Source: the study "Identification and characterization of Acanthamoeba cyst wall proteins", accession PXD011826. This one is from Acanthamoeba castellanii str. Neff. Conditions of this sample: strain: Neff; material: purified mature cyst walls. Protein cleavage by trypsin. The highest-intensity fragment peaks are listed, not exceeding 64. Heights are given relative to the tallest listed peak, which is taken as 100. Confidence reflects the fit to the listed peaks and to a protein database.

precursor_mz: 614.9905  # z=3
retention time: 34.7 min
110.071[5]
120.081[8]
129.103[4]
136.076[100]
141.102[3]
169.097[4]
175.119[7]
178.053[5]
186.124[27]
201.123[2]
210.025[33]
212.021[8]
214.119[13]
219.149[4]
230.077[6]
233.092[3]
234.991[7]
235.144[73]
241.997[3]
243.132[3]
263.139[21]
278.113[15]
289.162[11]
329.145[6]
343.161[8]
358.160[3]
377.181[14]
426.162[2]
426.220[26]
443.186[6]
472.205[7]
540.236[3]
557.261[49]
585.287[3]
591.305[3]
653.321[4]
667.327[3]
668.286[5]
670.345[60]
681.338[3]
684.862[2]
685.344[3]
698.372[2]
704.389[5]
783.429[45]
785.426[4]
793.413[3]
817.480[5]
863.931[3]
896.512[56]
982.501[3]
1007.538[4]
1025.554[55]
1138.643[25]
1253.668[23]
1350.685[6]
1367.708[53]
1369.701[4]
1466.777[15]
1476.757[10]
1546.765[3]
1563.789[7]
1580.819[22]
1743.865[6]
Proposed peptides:
* VYNVNDLELLLMHNR, probability 0.99
Theoretical neutral mass: 1841.9458 Da
Precursor mass error: +2.1 ppm
Explained intensity: 84%
Backbone bonds with an ion: 13 of 14
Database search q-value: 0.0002
Source protein: Ribosomal protein L32, putative (ACA1_334790, L8GXK0)
Species: Acanthamoeba castellanii
Order taken from the database: V1-Y2
Fragment matches:
m/z 175.119: y1
m/z 289.162: y2
m/z 426.220: y3
m/z 557.261: y4
m/z 670.345: y5
m/z 783.429: y6
m/z 896.512: y7
m/z 1025.554: y8
m/z 1138.643: y9
m/z 1253.668: y10
m/z 1367.708: y11
m/z 1466.777: y12
m/z 1580.819: y13
m/z 263.139: b2
m/z 377.181: b3
m/z 540.236: y4-NH3
m/z 653.321: y5-NH3
m/z 1007.538: y8-H2O
m/z 1350.685: y11-NH3
m/z 1563.789: y13-NH3
m/z 863.931: y14-NH3++
m/z 235.144: a2
m/z 186.124: internal NV-CO
m/z 214.119: internal NV
m/z 230.077: internal ND
m/z 243.132: internal LE
m/z 278.113: internal YN
m/z 329.145: internal VND
m/z 343.161: internal NDL
m/z 358.160: internal DLE
m/z 443.186: internal NVND
m/z 472.205: internal NDLE
m/z 110.071: imm. H
m/z 136.076: imm. Y